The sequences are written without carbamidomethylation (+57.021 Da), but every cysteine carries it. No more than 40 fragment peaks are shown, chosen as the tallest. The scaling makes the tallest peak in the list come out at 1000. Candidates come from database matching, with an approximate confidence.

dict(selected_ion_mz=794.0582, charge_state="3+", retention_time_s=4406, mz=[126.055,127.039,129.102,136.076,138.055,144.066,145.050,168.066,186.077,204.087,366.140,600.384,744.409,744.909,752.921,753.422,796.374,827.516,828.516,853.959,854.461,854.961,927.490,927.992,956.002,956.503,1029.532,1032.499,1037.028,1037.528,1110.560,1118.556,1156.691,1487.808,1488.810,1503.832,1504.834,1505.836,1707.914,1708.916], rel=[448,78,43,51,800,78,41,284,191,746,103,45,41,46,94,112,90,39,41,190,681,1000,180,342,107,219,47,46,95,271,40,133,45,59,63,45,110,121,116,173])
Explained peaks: nothing assigned
Suggested sequence: none found
Precursor neutral mass: 2379.153 Da

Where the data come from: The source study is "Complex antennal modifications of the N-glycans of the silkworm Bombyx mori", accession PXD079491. The sample was obtained from Bombyx mori. Conditions of this sample: extract: HILIC glycopeptide enrichment, trypsin in-solution digest. The protease used was trypsin. MS2 spectra: HCD, acquired on Q Exactive HF.